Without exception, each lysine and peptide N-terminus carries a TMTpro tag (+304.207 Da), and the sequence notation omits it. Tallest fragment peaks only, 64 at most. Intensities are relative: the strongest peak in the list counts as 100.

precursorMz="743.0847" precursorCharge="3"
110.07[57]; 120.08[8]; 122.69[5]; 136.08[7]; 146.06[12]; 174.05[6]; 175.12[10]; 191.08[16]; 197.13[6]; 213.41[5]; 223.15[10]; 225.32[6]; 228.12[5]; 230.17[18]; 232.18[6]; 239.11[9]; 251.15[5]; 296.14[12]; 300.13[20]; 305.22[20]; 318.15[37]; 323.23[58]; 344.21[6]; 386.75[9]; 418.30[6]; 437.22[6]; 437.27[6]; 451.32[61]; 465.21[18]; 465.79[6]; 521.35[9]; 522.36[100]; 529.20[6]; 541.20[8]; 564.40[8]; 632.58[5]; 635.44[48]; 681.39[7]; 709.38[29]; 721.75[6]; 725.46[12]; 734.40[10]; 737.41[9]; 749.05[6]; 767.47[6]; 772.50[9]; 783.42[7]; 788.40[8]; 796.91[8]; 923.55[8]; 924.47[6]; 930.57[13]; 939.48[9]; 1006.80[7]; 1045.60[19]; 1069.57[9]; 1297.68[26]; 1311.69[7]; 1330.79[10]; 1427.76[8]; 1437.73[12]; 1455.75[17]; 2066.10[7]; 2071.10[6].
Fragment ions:
451.32: y1 +K
522.36: y2 +A
635.44: y3 +I
772.50: y4 +H
386.75: y4 2+
437.27: y5 2+ +T
930.57: y6 +G
465.79: y6 2+
1045.60: y7 +D
1069.57: b6
1297.68: b8 +ID
1455.75: b10 +GT
796.91: b11 2+ +H
1437.73: b10-H2O
788.40: b11-NH3 2+
1427.76: a10
737.41: parent-NH3 3+
223.15: internal-HI-CO
239.11: internal-TH
251.15: internal-HI
296.14: internal-GTH
465.21: internal-W(diox)FV
110.07: immonium H
120.08: immonium F
305.22: whole tag
Sequence: VW(diox)FVSNIDGTHIAK 0.80
Precursor neutral mass: 2226.232 Da

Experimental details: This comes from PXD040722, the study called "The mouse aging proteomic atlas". Material from Mus musculus was analysed. Conditions of this sample: strain: C57BL/6J; genotype: wild type; mixed in run: ages 6, 15, 24 and 30 months. Proteins were digested with trypsin. The mass spectrometer was Orbitrap Fusion Lumos.